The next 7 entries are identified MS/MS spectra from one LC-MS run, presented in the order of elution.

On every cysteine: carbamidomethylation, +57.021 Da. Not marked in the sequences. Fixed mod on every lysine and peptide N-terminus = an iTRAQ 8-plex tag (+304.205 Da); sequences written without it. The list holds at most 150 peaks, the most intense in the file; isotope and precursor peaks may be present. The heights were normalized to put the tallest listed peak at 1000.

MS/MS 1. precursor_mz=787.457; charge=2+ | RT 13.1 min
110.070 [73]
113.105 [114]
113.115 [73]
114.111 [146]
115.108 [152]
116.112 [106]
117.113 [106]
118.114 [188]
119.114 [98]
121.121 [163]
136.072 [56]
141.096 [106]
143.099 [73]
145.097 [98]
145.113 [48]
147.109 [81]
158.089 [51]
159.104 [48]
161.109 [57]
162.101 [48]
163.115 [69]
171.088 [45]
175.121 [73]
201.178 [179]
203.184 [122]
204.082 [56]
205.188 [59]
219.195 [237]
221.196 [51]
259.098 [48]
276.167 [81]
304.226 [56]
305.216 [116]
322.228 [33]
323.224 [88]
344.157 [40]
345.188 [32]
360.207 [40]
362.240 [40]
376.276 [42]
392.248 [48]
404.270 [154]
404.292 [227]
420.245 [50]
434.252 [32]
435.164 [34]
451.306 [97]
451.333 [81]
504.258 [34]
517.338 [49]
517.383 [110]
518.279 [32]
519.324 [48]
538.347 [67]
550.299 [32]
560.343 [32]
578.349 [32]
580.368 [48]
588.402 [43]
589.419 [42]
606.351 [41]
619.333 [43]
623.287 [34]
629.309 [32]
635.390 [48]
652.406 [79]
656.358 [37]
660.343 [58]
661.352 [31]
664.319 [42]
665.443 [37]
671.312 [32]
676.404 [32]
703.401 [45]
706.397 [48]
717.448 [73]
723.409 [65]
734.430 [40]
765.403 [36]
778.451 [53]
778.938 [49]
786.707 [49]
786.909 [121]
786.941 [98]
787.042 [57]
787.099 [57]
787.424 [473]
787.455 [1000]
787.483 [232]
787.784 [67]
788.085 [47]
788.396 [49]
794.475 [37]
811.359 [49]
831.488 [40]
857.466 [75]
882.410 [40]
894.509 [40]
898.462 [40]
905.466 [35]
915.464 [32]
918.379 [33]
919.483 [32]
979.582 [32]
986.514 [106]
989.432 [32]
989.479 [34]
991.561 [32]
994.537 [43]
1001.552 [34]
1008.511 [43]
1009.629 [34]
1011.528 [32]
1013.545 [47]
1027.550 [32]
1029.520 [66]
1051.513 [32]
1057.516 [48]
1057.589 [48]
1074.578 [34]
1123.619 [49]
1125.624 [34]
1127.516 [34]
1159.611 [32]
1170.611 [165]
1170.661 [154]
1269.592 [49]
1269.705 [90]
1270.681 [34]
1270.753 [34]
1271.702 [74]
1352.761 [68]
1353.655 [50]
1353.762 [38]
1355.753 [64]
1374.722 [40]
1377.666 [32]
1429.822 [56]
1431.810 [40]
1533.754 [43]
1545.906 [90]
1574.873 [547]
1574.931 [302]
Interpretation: VLAEGGYEK
Certainty: 90%
Next best: none in contention
Peaks accounted for: 787.455 [p^2], 118.114 [reporter ion], 1170.611 [y8], 121.121 [reporter ion], 115.108 [reporter ion], 114.111 [reporter ion], 113.105 [reporter ion], 116.112 [reporter ion], 117.113 [reporter ion], 986.514 [y6], 119.114 [reporter ion], 857.466 [y5], 113.115 [reporter ion], 717.448 [b4], 778.451 [p-18^2], 778.938 [p-17^2], 580.368 [y2], 588.402 [b3], 994.537 [b7], 831.488 [b6]

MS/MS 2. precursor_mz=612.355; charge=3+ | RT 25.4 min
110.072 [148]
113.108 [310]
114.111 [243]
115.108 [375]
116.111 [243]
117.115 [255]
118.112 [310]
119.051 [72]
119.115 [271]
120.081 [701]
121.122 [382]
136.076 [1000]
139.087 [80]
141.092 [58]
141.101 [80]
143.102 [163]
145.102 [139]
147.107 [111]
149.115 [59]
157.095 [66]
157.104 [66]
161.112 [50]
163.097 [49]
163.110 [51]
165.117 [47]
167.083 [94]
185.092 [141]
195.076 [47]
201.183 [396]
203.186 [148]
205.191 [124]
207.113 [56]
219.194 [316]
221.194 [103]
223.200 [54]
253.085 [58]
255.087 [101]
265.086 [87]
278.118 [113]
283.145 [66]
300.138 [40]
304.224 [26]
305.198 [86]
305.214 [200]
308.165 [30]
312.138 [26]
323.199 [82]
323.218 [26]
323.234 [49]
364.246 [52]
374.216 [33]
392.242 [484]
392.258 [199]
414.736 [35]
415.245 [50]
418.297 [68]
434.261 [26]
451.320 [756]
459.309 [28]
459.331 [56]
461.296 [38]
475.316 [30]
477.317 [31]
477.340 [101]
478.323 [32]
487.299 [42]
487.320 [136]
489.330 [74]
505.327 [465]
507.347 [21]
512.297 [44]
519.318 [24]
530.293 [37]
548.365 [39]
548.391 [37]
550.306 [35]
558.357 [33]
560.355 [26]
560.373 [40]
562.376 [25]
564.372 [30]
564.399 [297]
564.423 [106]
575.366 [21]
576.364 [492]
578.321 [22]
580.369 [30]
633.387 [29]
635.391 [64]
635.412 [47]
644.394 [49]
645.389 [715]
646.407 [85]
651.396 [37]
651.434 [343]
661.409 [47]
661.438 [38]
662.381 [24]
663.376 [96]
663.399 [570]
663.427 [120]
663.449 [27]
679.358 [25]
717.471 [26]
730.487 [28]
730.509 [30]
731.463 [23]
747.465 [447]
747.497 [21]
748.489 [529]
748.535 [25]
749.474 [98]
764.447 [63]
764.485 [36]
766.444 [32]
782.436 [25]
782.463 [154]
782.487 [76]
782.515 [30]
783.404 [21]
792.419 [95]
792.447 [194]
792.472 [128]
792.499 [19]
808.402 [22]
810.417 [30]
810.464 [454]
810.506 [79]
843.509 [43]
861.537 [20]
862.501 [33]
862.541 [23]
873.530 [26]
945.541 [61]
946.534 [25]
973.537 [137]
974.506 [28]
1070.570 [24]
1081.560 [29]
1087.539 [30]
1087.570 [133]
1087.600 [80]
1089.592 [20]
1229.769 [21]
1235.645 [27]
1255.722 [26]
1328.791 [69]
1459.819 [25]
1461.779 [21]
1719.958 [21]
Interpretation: SIASFYNPSLK
Certainty: 99%
Next best: none in contention
Peaks accounted for: 136.076 [imm(Y)], 451.320 [y1], 645.389 [b4-18], 663.399 [b4], 748.489 [y4], 576.364 [b3], 392.242 [b1], 505.327 [b2], 810.464 [b5], 121.122 [reporter ion], 115.108 [reporter ion], 651.434 [y3], 118.112 [reporter ion], 113.108 [reporter ion], 564.399 [y2], 119.115 [reporter ion], 117.115 [reporter ion], 114.111 [reporter ion], 116.111 [reporter ion], 305.214 [tag ion], 792.447 [b5-18], 185.092 [PS internal], 973.537 [b6], 487.320 [b2-18], 1087.570 [b7], 477.340 [a2], 364.246 [a1], 548.365 [a3], 558.357 [b3-18], 730.487 [y4-18], 731.463 [y4-17], 862.541 [y5], 578.321 [y7-17^2]

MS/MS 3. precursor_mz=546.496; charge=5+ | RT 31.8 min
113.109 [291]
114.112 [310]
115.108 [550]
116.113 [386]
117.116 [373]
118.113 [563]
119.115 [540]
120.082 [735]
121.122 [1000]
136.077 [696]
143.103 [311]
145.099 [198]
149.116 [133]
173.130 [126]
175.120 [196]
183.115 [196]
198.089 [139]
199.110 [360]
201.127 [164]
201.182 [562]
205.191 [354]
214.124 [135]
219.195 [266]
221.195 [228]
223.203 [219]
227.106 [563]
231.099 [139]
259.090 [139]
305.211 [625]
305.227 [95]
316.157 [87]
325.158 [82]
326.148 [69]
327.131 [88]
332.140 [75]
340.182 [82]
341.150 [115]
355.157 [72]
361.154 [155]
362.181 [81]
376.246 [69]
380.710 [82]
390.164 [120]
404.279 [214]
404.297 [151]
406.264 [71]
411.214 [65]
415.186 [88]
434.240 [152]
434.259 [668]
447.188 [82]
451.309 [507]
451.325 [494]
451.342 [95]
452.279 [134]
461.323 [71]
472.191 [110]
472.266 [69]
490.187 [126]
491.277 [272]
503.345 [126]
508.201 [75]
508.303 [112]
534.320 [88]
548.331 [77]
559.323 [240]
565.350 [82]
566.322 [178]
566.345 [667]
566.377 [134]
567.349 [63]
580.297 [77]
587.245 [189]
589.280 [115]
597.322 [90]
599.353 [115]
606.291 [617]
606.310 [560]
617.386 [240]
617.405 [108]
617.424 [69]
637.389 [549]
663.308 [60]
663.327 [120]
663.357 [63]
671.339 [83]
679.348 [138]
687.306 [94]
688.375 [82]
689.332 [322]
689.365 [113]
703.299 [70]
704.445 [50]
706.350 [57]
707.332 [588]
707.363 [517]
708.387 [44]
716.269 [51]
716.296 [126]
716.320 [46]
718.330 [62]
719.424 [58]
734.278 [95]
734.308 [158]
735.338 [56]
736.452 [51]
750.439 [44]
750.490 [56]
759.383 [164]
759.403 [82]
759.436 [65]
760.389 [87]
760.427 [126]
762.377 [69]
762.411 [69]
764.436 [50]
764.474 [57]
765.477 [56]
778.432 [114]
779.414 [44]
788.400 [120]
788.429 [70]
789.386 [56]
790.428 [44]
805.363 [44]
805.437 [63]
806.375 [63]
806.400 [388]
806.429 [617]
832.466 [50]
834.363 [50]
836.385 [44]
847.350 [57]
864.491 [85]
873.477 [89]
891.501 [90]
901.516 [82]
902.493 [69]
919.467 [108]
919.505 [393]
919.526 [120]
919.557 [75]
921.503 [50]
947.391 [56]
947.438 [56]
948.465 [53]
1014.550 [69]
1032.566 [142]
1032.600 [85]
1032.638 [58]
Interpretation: EGDTVLLPEYGGTEVNLADK
Certainty: 99%
Next best: none in contention
Peaks accounted for: 121.122 [reporter ion], 136.077 [imm(Y)], 434.259 [b1], 566.345 [y2], 806.429 [b5], 118.113 [reporter ion], 606.310 [b3], 115.108 [reporter ion], 637.389 [y3], 119.115 [reporter ion], 707.363 [b4], 451.325 [y1], 919.505 [b6], 116.113 [reporter ion], 117.116 [reporter ion], 114.112 [reporter ion], 113.109 [reporter ion], 491.277 [b2], 778.432 [a5], 1032.600 [b7], 901.516 [b6-18], 548.331 [y2-18], 406.264 [a1], 788.429 [b5-18], 567.349 [y2 isotope]

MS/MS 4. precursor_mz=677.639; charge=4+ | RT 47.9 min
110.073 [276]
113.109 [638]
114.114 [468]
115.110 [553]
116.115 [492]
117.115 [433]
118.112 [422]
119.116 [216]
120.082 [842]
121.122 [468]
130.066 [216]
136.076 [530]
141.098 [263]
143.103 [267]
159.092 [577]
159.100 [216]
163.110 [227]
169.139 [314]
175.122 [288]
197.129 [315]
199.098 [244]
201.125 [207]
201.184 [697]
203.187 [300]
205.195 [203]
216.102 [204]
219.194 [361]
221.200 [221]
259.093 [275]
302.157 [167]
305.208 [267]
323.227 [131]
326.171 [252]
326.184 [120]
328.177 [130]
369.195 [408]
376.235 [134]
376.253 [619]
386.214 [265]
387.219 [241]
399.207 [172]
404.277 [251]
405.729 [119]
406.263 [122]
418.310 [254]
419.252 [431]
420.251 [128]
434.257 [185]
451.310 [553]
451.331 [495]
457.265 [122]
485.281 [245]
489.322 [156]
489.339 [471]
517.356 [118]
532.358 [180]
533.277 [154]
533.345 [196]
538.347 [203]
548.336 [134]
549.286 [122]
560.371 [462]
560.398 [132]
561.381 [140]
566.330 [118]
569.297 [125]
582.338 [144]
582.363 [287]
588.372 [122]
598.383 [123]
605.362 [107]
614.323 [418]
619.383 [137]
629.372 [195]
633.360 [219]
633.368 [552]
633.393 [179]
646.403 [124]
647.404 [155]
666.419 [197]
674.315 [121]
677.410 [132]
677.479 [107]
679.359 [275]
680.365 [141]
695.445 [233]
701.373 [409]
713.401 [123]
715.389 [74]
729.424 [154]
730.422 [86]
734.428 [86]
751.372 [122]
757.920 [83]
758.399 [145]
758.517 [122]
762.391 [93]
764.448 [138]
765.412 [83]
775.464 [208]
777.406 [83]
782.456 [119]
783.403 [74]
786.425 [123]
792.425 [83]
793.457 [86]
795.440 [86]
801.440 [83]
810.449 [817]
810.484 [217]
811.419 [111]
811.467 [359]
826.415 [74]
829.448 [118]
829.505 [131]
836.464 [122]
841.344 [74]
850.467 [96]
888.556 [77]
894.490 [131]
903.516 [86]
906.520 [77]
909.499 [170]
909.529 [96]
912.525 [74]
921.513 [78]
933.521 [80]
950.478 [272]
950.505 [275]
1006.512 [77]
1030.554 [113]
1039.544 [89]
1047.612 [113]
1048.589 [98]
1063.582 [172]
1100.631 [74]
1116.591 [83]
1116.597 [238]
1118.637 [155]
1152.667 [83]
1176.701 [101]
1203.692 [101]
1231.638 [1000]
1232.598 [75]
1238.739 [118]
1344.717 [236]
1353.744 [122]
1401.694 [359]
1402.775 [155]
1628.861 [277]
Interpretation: RGDPVTADDLGLGGALTVLMK
Certainty: 99%
Next best: none in contention
Peaks accounted for: 1231.638 [b9], 113.109 [reporter ion], 115.110 [reporter ion], 451.310 [y1], 116.115 [reporter ion], 114.114 [reporter ion], 121.122 [reporter ion], 117.115 [reporter ion], 118.112 [reporter ion], 701.373 [b11^2], 811.467 [b5-18], 582.363 [y2], 1628.861 [b14], 1116.597 [b8], 1344.717 [b10], 695.445 [y3], 633.360 [b3], 119.116 [reporter ion], 1063.582 [b19^2], 713.401 [b4-17], 786.425 [b13^2], 457.265 [b6-17^2], 588.372 [y9-18^2], 605.362 [a3], 1176.701 [y9-17], 850.467 [b15^2], 757.920 [b12^2], 777.406 [b13-18^2], 912.525 [b6-18]
Looks chimeric with: AIASQQSGAFTWEIVPVEVPGGR (4+, m/z 676.62): 386.214 [y4], 489.339 [b2], 560.371 [b3], 614.323 [y6], 647.404 [b4], 775.464 [b5], 810.449 [y8]

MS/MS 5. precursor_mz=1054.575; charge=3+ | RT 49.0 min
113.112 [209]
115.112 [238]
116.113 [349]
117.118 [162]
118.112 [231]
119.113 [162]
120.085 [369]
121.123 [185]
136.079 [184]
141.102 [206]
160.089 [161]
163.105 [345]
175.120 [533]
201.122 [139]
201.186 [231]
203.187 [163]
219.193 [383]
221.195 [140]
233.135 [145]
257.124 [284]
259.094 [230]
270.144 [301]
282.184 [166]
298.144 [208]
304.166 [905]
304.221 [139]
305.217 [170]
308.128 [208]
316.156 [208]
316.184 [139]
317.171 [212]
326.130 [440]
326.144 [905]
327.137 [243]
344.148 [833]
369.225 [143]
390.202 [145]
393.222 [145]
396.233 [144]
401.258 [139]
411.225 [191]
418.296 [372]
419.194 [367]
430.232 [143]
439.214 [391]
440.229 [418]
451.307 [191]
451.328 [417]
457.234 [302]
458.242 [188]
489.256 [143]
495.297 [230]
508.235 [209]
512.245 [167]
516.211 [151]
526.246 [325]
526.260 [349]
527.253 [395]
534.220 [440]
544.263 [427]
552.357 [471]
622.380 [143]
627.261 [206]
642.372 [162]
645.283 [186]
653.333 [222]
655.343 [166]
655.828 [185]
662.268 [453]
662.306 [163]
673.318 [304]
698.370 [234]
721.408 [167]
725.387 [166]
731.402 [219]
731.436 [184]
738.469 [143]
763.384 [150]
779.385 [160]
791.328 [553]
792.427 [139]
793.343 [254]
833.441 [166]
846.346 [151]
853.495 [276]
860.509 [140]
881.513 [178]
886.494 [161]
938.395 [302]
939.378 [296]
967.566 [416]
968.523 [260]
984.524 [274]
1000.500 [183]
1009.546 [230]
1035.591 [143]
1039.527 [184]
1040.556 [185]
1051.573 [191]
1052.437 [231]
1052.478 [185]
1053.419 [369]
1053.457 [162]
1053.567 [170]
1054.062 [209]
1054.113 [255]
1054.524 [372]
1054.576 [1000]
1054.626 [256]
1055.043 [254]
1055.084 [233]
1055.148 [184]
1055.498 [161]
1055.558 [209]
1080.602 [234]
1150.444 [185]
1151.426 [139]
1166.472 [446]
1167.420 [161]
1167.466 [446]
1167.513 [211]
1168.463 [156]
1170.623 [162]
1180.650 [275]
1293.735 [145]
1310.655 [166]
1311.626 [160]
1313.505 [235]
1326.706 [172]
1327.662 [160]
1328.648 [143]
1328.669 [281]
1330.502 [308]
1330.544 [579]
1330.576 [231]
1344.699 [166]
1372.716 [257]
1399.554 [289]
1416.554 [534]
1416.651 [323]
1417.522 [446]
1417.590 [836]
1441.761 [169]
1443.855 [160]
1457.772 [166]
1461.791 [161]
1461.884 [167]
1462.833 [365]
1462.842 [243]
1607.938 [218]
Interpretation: LYQM[Oxidation]QANGTLLFPAINVNDSVTK
Certainty: 90%
Next best: none in contention
Peaks accounted for: 1054.576 [p^3], 418.296 [b1], 116.113 [reporter ion], 853.495 [y5], 1180.650 [y8], 984.524 [b5], 1372.716 [y22^2], 115.112 [reporter ion], 1080.602 [y18-18^2], 118.112 [reporter ion], 113.112 [reporter ion], 121.123 [reporter ion], 117.118 [reporter ion], 119.113 [reporter ion], 1327.662 [b9], 1293.735 [y9], 738.469 [y4]

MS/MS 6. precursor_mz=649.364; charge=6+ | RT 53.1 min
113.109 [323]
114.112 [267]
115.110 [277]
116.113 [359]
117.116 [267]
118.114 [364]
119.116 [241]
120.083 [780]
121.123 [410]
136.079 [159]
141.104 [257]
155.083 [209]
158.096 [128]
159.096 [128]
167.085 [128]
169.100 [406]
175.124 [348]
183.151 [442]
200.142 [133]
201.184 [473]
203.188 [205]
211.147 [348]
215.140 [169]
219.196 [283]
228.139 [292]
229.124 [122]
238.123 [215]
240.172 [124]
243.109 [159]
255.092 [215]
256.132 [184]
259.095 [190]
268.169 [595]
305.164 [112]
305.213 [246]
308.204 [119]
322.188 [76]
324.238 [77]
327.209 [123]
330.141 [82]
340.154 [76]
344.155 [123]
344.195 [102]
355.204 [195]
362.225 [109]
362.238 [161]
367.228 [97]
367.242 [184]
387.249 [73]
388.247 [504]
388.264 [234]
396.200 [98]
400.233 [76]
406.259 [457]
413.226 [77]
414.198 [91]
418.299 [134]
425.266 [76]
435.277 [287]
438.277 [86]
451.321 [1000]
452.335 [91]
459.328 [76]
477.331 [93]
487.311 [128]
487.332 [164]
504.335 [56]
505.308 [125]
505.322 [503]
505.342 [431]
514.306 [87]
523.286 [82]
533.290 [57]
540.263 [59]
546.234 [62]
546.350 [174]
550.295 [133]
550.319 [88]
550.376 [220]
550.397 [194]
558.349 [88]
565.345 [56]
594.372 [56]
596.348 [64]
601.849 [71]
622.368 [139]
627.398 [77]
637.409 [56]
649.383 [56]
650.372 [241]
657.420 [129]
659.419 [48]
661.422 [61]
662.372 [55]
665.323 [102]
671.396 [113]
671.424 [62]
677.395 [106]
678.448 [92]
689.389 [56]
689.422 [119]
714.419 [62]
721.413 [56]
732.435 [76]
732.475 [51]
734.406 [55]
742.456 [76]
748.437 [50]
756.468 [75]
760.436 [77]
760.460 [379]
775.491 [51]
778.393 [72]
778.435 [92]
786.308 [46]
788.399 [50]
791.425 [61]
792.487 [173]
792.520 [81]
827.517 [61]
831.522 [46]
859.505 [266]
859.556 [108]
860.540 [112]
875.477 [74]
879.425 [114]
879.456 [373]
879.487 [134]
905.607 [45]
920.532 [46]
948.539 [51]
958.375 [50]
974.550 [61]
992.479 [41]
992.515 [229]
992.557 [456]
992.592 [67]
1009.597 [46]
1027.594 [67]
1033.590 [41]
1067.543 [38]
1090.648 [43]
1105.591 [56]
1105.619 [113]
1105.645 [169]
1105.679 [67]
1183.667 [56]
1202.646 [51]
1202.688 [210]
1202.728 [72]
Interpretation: TVPSAVPAVVFLSGGQSEEEATLNLNAINQVK
Certainty: 90%
Next best: none in contention
Peaks accounted for: 451.321 [y1], 505.322 [b2], 406.259 [b1], 121.123 [reporter ion], 760.460 [b5], 118.114 [reporter ion], 116.113 [reporter ion], 113.109 [reporter ion], 115.110 [reporter ion], 114.112 [reporter ion], 117.116 [reporter ion], 859.505 [b6], 305.213 [tag ion], 119.116 [reporter ion], 550.376 [y2], 792.487 [y4], 487.311 [b2-18], 689.422 [b4], 671.396 [b4-18], 477.331 [a2], 678.448 [y3], 1027.594 [b8], 661.422 [y3-17], 1009.597 [b8-18], 831.522 [a6], 1090.648 [y7]

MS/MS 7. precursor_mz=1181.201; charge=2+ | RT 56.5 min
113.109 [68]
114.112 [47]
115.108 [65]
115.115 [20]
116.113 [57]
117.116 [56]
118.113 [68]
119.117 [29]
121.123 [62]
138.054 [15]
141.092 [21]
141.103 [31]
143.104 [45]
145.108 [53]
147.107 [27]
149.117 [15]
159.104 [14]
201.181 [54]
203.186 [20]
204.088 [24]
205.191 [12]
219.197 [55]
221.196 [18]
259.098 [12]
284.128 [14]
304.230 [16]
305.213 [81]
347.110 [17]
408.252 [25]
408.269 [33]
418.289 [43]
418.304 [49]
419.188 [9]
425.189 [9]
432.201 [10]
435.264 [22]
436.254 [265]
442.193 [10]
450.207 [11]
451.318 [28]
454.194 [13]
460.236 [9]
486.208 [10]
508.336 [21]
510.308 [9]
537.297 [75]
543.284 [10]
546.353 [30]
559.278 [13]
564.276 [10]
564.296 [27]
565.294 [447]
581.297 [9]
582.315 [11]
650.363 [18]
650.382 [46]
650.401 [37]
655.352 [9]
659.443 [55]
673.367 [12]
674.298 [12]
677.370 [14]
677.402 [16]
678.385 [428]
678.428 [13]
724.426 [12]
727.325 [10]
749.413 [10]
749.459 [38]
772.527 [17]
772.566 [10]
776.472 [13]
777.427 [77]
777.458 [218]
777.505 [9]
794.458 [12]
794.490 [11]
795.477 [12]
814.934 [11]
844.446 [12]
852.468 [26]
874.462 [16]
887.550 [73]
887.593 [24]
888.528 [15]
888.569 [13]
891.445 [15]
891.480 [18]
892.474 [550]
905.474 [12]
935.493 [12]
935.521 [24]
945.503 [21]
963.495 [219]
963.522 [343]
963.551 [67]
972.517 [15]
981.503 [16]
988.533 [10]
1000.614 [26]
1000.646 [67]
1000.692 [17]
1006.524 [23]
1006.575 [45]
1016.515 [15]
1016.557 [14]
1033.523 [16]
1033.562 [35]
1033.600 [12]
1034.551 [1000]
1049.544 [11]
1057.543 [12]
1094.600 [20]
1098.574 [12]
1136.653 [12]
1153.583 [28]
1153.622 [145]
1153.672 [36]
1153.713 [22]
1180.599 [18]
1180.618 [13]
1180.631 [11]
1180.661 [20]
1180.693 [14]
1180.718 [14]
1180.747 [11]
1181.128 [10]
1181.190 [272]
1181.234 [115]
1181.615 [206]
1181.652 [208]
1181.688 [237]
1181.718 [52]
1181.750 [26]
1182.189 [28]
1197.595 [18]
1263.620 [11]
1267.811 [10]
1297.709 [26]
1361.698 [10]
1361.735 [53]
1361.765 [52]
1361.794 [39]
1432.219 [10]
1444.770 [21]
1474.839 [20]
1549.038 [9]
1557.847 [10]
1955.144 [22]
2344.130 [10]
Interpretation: IQLLDLPGIIEGASEGK
Certainty: 90%
Next best: none in contention
Peaks accounted for: 1181.190 [p^2], 963.495 [y7-18], 305.213 [tag ion], 777.427 [y5-18], 887.550 [b5], 113.109 [reporter ion], 118.113 [reporter ion], 1000.646 [b6], 963.551 [y16-18^2], 115.108 [reporter ion], 116.113 [reporter ion], 117.116 [reporter ion], 659.443 [b3], 1361.765 [y11], 418.304 [b1], 114.112 [reporter ion], 546.353 [b2], 119.117 [reporter ion], 451.318 [y1], 852.468 [y6], 508.336 [y2], 115.115 [reporter ion], 1474.839 [y12], 1094.600 [y8], 772.527 [b4], 981.503 [y7], 724.426 [y4], 1267.811 [b9]

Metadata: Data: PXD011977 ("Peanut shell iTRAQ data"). Species of origin: Arachis hypogaea. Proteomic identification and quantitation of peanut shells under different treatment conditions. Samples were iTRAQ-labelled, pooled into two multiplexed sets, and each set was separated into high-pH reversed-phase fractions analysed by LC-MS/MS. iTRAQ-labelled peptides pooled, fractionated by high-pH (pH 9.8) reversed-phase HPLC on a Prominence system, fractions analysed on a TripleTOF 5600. Sample details: run type: fraction series; material: shell; extract: high-pH reversed-phase peptide fraction; itraq channels: mixed treatment conditions. enzyme=trypsin. The experiment used TripleTOF 5600 as its mass spectrometer.